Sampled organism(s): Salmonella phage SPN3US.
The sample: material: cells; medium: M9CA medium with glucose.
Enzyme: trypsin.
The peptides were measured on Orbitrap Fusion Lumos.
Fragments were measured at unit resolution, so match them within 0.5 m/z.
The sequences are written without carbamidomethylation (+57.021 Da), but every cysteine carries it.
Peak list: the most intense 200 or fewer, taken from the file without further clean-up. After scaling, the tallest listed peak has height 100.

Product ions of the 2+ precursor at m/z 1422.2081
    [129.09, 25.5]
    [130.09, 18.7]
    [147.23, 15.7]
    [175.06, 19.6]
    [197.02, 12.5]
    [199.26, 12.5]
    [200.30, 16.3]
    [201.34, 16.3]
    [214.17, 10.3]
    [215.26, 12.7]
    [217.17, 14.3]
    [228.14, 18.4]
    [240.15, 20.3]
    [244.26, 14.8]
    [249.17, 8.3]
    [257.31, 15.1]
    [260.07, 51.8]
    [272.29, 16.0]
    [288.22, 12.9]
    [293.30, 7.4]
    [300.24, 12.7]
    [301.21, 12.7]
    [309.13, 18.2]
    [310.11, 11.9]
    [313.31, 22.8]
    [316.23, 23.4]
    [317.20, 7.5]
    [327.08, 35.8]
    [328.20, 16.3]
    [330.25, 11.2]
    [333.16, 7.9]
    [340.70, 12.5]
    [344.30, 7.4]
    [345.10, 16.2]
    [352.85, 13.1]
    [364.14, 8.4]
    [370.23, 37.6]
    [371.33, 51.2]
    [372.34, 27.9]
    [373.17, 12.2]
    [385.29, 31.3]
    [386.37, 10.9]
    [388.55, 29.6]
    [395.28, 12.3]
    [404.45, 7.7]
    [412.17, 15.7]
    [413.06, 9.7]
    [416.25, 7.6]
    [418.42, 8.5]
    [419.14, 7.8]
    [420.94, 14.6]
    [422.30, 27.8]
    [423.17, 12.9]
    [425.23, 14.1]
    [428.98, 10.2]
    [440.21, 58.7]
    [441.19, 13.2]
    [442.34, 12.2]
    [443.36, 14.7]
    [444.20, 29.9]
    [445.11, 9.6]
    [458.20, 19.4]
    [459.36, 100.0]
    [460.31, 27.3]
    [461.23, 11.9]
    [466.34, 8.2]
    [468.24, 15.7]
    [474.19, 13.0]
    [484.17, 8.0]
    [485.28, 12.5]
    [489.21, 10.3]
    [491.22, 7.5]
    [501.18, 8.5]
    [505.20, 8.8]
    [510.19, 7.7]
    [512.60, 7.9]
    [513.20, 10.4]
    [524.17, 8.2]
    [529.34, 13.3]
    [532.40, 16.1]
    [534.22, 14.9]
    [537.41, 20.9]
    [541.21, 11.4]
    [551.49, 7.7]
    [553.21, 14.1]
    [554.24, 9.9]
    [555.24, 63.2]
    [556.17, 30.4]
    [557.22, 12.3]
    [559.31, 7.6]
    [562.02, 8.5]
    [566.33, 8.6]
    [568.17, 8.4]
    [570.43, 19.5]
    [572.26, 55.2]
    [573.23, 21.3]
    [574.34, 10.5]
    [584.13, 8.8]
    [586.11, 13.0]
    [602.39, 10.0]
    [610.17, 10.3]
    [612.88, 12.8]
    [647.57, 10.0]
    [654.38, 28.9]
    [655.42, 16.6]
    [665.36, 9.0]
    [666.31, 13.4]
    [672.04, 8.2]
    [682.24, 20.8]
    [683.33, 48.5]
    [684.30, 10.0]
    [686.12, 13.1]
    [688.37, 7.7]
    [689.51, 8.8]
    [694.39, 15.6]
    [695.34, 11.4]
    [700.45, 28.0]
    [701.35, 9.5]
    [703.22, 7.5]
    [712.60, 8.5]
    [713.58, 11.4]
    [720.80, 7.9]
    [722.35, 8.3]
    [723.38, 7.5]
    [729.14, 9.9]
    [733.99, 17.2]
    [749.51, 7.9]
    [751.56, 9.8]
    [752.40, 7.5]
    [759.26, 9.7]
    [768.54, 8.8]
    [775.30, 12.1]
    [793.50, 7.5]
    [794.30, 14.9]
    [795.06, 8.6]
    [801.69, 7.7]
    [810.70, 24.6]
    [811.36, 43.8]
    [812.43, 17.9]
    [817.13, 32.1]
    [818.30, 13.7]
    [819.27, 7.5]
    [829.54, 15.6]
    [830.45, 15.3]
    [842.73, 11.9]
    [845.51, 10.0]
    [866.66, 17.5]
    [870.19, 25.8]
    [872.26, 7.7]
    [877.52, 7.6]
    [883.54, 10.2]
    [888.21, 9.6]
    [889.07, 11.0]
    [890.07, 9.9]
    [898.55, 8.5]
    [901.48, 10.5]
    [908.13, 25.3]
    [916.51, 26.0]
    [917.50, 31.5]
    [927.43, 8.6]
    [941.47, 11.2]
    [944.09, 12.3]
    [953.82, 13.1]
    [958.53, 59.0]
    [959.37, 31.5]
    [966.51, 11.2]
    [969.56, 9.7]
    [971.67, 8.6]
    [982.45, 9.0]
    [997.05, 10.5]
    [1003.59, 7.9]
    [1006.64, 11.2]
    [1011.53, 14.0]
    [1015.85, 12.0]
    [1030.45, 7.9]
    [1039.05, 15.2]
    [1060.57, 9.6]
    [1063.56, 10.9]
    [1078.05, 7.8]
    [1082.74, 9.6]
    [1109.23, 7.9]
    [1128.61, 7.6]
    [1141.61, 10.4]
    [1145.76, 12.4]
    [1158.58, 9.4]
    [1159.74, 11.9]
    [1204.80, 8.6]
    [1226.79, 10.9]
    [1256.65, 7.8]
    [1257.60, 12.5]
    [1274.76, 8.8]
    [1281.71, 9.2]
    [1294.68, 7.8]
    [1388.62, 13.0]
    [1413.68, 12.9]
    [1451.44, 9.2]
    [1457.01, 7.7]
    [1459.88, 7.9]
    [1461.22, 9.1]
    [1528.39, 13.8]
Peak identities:
129.09: y1-H2O
147.23: y1
240.15: b2
260.07: y2
309.13: b3-H2O
327.08: b3
370.23: y3-H2O
412.17: a4
422.30: b4-H2O
440.21: b4
441.19: b4 isotope
459.36: y4
460.31: y4 isotope
555.24: b5
556.17: b5 isotope
572.26: y5
573.23: y5 isotope
665.36: b6-H2O
666.31: b6-NH3
683.33: b6
684.30: b6 isotope
700.45: y6
701.35: y6 isotope
794.30: b7-NH3
811.36: b7
829.54: y7
916.51: y8
941.47: b8-NH3
958.53: b8
959.37: b8 isotope
1011.53: b9-H2O or y9-H2O
1141.61: y10-NH3
1158.58: y10
1388.62: y12
1459.88: y13
Peptide: (pyro)-QQSLDQQFANLKADDEISEQLAQLK, high
Modifications: cyclisation to pyroglutamate on the N-terminus; Formula: C122H195N33O45; Monoisotopic mass: 2842.3985 Da; Explained intensity: 32%; Cleavages seen: 17 of 24; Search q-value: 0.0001; Residues the ladder does not order: Q1-Q2, A9-K12, E16-I17, A22-Q23